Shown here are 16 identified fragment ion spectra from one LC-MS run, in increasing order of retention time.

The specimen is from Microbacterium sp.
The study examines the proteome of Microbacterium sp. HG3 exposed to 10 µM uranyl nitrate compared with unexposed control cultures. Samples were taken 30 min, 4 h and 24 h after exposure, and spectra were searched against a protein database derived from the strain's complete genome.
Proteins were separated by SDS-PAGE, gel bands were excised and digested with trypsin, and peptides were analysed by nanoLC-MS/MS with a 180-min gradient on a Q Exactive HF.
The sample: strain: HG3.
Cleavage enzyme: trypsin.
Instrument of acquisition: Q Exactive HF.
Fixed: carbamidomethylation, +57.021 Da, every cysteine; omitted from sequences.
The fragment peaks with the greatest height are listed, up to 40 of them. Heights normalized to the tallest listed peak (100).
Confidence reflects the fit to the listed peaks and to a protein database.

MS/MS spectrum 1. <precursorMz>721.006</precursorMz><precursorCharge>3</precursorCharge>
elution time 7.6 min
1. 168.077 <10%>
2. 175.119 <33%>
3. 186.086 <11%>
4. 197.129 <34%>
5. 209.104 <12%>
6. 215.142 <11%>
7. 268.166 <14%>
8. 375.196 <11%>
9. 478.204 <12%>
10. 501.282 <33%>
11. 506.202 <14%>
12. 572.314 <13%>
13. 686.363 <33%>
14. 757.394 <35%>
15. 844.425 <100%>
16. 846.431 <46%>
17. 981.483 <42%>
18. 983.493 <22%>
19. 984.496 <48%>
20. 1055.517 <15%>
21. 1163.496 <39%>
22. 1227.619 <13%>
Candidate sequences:
#1 QGEAHLDGDSAVHSANAPQTR [0.90]
Formula: C87H137N31O34 | Bonds covered: 8 of 20
Ion assignments: y8 844.425; y9 981.483; b12-NH3 1163.496; y7 757.394; y1 175.119; y4 501.282; y6 686.363; b5-NH3 506.202; y5 572.314; int AH 209.104; b2 186.086; b2-H2O 168.077

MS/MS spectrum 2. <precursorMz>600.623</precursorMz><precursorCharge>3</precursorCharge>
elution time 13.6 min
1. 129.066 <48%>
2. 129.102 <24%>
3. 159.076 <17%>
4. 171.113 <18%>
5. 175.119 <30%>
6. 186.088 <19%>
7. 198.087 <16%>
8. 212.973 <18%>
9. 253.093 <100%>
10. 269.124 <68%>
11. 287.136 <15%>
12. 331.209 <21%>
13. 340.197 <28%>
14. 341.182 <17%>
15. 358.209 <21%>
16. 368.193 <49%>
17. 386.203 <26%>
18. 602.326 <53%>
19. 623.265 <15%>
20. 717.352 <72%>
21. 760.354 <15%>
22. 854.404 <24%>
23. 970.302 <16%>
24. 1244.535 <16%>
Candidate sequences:
#1 AGGTVVASTDSHDAAEVGR [0.99]
Formula: C72H118N24O30 | Bonds covered: 8 of 18
Ion assignments: int HD 253.093; y7 717.352; b4-H2O 269.124; y6 602.326; b5-H2O 368.193; b2 129.066; y1 175.119; b5 386.203; y3 331.209; a5 358.209; b3 186.088; int VA 171.113; int GT 159.076; b4 287.136

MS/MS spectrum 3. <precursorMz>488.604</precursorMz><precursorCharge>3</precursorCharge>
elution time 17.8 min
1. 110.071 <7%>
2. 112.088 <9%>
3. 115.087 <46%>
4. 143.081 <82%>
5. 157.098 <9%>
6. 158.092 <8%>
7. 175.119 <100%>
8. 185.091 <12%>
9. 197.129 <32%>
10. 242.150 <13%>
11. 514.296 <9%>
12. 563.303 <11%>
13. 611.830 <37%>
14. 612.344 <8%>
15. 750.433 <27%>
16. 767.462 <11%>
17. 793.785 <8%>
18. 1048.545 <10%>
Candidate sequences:
#1 AAVPSAAEPRPIER [0.90]
Formula: C63H106N20O20 | Bonds covered: 5 of 13
Ion assignments: y1 175.119; b2 143.081; a2 115.087; y11^2 611.830; int VP 197.129; b3 242.150; int PS 185.091; y10^2 563.303; int PS-CO 157.098; imm(R-NH3) 112.088; y4 514.296; y1-NH3 158.092

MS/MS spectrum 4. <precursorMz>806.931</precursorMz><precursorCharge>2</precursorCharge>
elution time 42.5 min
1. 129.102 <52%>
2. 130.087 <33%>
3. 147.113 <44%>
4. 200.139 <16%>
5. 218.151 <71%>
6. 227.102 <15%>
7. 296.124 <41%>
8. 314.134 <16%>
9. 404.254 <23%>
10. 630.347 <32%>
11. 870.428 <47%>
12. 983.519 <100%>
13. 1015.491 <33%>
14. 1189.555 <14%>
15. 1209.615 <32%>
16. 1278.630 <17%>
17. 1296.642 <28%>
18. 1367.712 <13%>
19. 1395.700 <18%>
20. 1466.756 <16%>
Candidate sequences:
#1 VADALREDIPESVAK [0.90]
Formula: C69H117N19O25 | Bonds covered: 6 of 14
Ion assignments: b9 983.519; y2 218.151; y1-H2O 129.102; b8 870.428; y1 147.113; int PES-H2O 296.124; y1-NH3 130.087; y6 630.347; b11 1209.615; b12 1296.642; y4 404.254; b13 1395.700; b12-H2O 1278.630; y2-H2O 200.139; int PES 314.134; b14 1466.756; int PE 227.102; a13 1367.712

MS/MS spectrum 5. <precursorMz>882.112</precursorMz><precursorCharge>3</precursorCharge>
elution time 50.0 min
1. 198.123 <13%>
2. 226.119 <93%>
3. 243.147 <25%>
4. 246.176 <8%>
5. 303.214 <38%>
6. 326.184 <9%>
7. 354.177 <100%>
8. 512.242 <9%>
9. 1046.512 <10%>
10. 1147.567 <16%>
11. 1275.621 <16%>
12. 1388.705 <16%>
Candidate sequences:
#1 SAPQQPGSSTTTIIQTAVNENTDKR [0.90]
Formula: C108H182N34O43 | Bonds covered: 6 of 24
Ion assignments: int PQQ 354.177; y2 303.214; y11 1275.621; y12 1388.705; y10 1147.567; y9 1046.512; b5 512.242

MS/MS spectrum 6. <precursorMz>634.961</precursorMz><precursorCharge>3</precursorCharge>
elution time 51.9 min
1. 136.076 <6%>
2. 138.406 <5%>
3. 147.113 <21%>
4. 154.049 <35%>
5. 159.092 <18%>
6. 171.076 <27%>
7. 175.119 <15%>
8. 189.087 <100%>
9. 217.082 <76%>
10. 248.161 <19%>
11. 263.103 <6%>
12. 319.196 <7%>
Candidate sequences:
#1 SEFDWTRPM[Oxidation]SPYAATK [0.90]
Formula: C85H123N21O27S | Bonds covered: 4 of 15
Ion assignments: a2 189.087; b2 217.082; y1 147.113; y2 248.161; imm(W) 159.092; y3 319.196; imm(Y) 136.076; int FD 263.103

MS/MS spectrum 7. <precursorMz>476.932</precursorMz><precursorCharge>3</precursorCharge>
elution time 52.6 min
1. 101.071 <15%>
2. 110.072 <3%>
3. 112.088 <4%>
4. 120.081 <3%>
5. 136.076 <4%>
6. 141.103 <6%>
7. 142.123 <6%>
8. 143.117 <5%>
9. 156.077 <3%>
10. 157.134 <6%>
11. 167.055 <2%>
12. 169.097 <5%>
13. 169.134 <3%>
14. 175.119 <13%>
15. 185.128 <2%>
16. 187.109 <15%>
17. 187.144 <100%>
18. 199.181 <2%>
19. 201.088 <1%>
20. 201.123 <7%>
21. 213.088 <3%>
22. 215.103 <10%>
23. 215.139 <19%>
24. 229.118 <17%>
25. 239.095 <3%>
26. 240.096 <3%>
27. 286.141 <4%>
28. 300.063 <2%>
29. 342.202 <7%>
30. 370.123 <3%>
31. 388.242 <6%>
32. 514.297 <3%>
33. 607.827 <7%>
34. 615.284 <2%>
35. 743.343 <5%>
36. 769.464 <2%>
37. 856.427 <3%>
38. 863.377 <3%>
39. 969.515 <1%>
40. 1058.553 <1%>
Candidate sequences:
#1 TIVELLQEDGRR [0.90]
Formula: C60H105N19O21 | Bonds covered: 3 of 11
Ion assignments: a2 187.144; b2 215.139; int VE 229.118; imm(Q) 101.071; y1 175.119; y10^2 607.827; int VE-CO 201.123; int IVE 342.202; y3 388.242; y6-NH3 743.343; imm(R-NH3) 112.088; y7-NH3 856.427; y5-NH3 615.284; y8-NH3 969.515

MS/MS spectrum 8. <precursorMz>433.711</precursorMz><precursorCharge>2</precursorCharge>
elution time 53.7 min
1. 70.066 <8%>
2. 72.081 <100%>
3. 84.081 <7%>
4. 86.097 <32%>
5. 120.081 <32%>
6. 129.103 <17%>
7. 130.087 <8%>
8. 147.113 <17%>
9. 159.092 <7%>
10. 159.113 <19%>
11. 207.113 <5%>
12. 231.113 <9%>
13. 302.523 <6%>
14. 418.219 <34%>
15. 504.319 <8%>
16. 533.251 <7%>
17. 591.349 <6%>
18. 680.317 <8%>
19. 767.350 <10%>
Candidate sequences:
#1 VSFDWGR [0.99]
Formula: C40H55N11O11 | Bonds covered: 4 of 6
Ion assignments: imm(V) 72.081; y3 418.219; imm(F) 120.081; a2 159.113; y6 767.350; y5 680.317; imm(W) 159.092; y4 533.251

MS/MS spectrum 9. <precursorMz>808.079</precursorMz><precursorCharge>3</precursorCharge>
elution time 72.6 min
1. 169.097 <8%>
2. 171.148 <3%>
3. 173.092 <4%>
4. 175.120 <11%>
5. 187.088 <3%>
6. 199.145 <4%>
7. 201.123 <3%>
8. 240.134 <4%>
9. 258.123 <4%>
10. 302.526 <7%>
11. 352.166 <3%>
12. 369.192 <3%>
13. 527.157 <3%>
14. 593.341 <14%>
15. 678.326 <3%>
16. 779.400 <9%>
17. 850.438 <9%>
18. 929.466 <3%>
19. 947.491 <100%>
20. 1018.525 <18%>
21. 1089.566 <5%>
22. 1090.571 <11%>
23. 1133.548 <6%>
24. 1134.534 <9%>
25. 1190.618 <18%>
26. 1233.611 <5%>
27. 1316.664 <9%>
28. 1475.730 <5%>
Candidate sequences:
#1 GVEHGPTPTAWVTAAPAADFTAVR [0.90]
Formula: C109H164N30O33 | Bonds covered: 10 of 23
Ion assignments: y9 947.491; y12 1190.618; y10 1018.525; y5 593.341; y1 175.120; y8 850.438; y7 779.400; int AP 169.097; b11 1133.548; y11 1089.566; b15 1475.730; int AW 258.123; int TA 173.092; int AAP 240.134; b10-H2O 929.466; b7 678.326; int VT 201.123

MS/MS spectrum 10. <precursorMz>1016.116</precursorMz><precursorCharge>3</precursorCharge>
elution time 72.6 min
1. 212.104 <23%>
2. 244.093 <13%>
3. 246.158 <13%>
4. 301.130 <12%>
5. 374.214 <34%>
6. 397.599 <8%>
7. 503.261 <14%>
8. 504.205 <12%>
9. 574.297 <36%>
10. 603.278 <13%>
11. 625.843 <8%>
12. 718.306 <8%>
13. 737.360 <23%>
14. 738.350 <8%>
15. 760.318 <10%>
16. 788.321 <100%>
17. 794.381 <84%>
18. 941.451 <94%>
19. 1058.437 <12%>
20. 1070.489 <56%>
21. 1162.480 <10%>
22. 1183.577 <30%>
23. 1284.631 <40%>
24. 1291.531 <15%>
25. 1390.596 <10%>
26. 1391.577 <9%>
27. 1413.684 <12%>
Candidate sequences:
#1 YHGTDDVPNYEVDQETLEFGYAEQAR [0.99]
Formula: C133H188N34O49 | Bonds covered: 16 of 25
Ion assignments: b7 788.321; y8 941.451; y7 794.381; y9 1070.489; y11 1284.631; y5 574.297; y3 374.214; y10 1183.577; int PN 212.104; y6 737.360; b11 1291.531; y4 503.261; y2 246.158; int PNYEV 603.278; int DQ 244.093; b2 301.130; y12 1413.684; b10 1162.480; b12 1390.596; int PNYEVD 718.306

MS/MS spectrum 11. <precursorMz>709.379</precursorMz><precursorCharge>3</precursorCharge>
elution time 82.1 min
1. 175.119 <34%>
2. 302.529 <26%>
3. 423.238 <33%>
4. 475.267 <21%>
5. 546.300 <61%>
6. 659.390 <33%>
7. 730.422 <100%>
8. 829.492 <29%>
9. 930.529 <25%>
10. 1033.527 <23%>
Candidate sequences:
#1 SVHVAPALEEYTVALAQATR [0.90]
Formula: C94H152N26O30 | Bonds covered: 9 of 19
Ion assignments: y7 730.422; y5 546.300; y1 175.119; y6 659.390; b4 423.238; y8 829.492; y9 930.529; b10 1033.527; y4 475.267

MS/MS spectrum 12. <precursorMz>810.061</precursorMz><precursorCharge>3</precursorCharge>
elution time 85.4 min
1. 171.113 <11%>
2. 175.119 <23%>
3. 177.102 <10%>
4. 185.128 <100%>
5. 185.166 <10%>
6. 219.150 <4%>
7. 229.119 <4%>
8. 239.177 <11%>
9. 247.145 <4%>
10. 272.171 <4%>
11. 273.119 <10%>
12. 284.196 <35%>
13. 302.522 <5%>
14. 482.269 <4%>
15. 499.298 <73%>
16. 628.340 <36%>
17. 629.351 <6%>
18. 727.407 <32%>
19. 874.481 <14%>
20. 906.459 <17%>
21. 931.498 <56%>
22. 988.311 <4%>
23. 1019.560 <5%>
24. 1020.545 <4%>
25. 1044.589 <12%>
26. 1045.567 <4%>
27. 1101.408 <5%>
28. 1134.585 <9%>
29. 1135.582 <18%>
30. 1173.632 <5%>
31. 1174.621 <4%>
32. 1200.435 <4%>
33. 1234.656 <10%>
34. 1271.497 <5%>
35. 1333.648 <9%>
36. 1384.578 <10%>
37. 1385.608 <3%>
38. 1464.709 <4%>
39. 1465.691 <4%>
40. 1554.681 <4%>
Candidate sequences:
#1 IAVLDEADHMCELGFVEPVQR [0.99]
Formula: C105H166N28O34S2 | Bonds covered: 12 of 20
Ion assignments: b2 185.128; y4 499.298; y8 931.498; y5 628.340; b3 284.196; y6 727.407; y1 175.119; y7 874.481; y9 1044.589; int AV 171.113; b12 1384.578; y11 1333.648; y10 1173.632; b14 1554.681; int FV-CO 219.150; y4-NH3 482.269; y12 1464.709; int LD 229.119; int FV 247.145

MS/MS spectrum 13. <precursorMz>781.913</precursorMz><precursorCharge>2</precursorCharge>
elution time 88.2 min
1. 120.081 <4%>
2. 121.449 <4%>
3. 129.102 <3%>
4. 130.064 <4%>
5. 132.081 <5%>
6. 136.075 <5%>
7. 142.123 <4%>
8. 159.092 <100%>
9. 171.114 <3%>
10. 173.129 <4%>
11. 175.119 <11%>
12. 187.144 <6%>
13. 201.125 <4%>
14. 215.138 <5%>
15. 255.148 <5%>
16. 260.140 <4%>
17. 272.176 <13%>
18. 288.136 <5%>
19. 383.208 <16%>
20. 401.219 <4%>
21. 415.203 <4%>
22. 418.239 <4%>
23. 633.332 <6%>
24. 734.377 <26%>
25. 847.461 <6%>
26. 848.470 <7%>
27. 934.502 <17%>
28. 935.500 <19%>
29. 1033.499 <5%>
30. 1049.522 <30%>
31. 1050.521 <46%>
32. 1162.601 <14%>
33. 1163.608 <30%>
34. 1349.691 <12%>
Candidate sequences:
#1 LTWLDSITSQSVGR [0.99]
Formula: C68H111N19O23 | Bonds covered: 9 of 13
Ion assignments: imm(W) 159.092; y10 1049.522; y7 734.377; y9 13C 935.500; y9 934.502; b3-H2O 383.208; y11 1162.601; y1 175.119; y8 13C 848.470; y8 847.461; y6 633.332; a2 187.144; b2 215.138; int TW 288.136; b3 401.219; int TW-CO 260.140; int SI-CO 173.129; y4 418.239; int SI 201.125

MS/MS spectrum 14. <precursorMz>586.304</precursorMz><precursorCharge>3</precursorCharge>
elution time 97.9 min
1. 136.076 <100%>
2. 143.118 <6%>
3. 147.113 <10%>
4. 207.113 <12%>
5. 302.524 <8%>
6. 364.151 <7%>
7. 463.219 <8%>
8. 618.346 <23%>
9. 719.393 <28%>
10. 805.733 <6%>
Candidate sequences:
#1 YAEVIDAYLTGLETAK [0.90]
Formula: C80H125N17O27 | Bonds covered: 5 of 15
Ion assignments: imm(Y) 136.076; y7 719.393; y6 618.346; a2 207.113; y1 147.113; b4 463.219; b3 364.151

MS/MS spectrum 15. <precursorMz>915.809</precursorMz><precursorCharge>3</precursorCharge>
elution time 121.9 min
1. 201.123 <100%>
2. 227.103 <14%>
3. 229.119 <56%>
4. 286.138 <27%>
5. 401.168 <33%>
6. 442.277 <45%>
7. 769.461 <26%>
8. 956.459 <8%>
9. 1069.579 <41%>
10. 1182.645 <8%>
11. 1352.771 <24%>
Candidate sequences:
#1 DLGDFPELEYTLGLIGQDGAAKPIGR [0.90]
Formula: C123H193N31O40 | Bonds covered: 8 of 25
Ion assignments: a2 201.123; b2 229.119; y4 442.277; y11 1069.579; b4 401.168; b3 286.138; y8 769.461; y14 1352.771; int PE 227.103; y12 1182.645

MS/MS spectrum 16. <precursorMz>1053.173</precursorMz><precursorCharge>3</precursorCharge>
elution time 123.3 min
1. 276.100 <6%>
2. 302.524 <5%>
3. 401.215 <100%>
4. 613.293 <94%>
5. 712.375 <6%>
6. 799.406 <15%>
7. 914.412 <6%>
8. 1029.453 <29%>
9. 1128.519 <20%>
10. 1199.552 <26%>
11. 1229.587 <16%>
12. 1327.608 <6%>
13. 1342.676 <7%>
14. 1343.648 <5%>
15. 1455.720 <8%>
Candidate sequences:
#1 ALEGDEKWTQAILDLM[Oxidation]QAVDDSVPDPER [0.90]
Formula: C135H213N35O50S | Bonds covered: 12 of 27
Ion assignments: y3 401.215; y5 613.293; y9 1029.453; y11 1199.552; y10 1128.519; b11 1229.587; y7 799.406; b13 1455.720; b12 1342.676; y6 712.375; y12 1327.608; int M[Oxidation]Q 276.100; y8 914.412